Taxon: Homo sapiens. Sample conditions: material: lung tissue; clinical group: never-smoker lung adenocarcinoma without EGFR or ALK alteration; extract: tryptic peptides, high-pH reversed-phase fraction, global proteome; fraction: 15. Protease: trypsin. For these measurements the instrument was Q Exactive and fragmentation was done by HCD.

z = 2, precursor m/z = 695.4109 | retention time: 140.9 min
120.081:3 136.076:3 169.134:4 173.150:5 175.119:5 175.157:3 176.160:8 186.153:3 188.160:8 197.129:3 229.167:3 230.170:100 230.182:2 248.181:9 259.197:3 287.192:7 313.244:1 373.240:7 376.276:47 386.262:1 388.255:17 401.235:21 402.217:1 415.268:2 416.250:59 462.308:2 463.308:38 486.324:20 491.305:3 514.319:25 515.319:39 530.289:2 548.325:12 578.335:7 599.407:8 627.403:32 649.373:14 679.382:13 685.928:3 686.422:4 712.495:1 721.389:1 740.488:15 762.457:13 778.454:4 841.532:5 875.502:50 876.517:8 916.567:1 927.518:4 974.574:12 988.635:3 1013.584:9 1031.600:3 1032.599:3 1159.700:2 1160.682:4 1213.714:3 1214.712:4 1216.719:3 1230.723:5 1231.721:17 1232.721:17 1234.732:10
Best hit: (tmt)-WVPVTDSK(tmt)
Confidence in the match: secure, 99%
Molecular formula: C59[13C]8H106N12[15N]2O17 | Precursor error: +0.2 ppm | Share of listed intensity explained: 52% | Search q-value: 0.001 | Protein match: B-cell CLL/lymphoma 7 protein family member B (BCL7B, Q9BQE9) | Residues: 48-55 | Observed mass: 1388.807 Da
Ions assigned: intact tag (230.17) | y1 (376.28) | a1 (388.26) | b1 (416.25) | y2 (463.31) | b2 (515.32) | y3 (578.34) | y4 (679.38) | y5 (778.45) | y6 (875.50) | b6 (927.52) | y7 (974.57)